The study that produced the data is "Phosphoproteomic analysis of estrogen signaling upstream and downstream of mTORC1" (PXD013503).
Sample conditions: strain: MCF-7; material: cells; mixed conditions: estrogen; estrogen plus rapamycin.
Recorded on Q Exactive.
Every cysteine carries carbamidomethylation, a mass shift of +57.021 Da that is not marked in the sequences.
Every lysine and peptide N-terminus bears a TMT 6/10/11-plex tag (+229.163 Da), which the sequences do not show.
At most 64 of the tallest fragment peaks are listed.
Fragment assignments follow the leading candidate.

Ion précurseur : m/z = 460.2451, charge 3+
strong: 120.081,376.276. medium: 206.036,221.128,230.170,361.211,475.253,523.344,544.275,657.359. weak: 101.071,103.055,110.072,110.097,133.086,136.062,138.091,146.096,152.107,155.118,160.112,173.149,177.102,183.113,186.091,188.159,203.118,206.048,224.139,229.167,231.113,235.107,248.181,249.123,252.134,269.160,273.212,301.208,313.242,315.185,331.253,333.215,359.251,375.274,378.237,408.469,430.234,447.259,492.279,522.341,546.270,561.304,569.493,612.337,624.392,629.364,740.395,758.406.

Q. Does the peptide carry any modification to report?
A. Yes, it is modified: phosphorylation on S3.

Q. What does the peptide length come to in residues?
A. Length: 7 residues.

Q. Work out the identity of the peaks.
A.
y1	376.276
y2	523.344
y3	624.392
b1	361.211
b2	475.253
y1-17	359.251
b3-98	544.275
b4-98	657.359
b5-98	758.406
a1	333.215
a2	447.259
internal TF-28	221.128
internal TF-18	231.113
internal TF	249.123
Imm-F	120.081
tag ion	230.170

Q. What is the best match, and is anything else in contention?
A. MNS[Phospho]LTFK
ID confidence: 0.99